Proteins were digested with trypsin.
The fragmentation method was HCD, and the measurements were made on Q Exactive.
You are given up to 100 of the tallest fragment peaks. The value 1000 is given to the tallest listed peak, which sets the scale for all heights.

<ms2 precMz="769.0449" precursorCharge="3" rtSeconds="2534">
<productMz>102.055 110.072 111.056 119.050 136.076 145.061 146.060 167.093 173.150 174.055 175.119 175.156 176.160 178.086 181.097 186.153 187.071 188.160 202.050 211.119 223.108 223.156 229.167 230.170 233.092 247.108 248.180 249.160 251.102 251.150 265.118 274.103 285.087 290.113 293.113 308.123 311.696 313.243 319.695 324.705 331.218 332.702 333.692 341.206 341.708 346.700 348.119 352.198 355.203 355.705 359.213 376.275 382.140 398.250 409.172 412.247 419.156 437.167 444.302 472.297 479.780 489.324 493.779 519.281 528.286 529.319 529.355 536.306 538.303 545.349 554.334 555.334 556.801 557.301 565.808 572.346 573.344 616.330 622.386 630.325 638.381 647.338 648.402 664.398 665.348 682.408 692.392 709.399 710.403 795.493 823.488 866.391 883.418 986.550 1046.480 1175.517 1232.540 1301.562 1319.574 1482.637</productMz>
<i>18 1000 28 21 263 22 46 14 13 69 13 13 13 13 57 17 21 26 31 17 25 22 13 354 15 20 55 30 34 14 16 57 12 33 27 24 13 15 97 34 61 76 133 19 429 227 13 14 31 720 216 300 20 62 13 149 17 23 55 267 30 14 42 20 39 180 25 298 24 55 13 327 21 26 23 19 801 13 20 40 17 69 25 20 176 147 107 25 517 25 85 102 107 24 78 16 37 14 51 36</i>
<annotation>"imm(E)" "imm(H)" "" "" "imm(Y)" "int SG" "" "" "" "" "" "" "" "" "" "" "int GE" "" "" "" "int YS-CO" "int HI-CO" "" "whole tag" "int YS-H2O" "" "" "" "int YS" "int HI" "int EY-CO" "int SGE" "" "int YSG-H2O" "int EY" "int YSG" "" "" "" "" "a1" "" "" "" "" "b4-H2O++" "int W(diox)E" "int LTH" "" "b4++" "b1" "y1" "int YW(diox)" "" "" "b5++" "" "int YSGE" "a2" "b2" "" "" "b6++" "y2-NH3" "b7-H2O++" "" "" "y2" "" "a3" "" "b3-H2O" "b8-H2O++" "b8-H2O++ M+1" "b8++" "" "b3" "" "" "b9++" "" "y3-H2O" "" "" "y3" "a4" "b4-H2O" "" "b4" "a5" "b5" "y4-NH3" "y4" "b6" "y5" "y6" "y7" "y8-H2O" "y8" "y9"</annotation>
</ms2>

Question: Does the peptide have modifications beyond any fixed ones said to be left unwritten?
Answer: Yes, as follows: a TMT 6/10/11-plex tag on the N-terminus, dioxidation on W11, carbamidomethylation on C13 and a TMT 6/10/11-plex tag on K14.

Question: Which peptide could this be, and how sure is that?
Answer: (tmt)-ELTHIYSGEYW(diox)EC(cam)K(tmt)
Estimated confidence: very likely, 90%

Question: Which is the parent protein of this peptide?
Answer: Oxysterol-binding protein 1 (Osbp, Q3B7Z2), residues 780 to 793.

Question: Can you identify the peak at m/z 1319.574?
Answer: m/z 1319.574 represents y8, namely the last 8 residues (SGEYWECK), charge 1+.